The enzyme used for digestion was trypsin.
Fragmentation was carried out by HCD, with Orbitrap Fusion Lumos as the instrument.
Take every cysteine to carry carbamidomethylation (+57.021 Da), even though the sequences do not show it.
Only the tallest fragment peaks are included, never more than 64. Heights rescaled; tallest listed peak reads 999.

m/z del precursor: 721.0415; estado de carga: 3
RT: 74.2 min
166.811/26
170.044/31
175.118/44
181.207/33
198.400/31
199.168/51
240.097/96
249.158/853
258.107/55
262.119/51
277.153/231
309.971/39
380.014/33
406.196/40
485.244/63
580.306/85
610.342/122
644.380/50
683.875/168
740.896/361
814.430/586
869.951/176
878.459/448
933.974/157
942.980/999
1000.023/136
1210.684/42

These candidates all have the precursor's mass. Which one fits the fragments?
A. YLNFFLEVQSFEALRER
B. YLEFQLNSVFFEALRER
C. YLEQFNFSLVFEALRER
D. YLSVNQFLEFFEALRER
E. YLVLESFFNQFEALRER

Selected: C, YLEQFNFSLVFEALRER. b and y ions that find a matching peak: 4 for A, 7 for B, 10 for C, 4 for D and 4 for E.

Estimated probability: 99%
Identified fragments: 175.118 y1 | 240.097 internal-EQ-H2O | 249.158 a2 | 258.107 internal-EQ | 262.119 internal-FN | 277.153 b2 | 406.196 b3 | 610.342 y10²⁺ | 644.380 y5 | 683.875 y11²⁺ | 740.896 y12²⁺ | 814.430 y13²⁺ | 869.951 y14-NH3²⁺ | 878.459 y14²⁺ | 933.974 y15-H2O²⁺ | 942.980 y15²⁺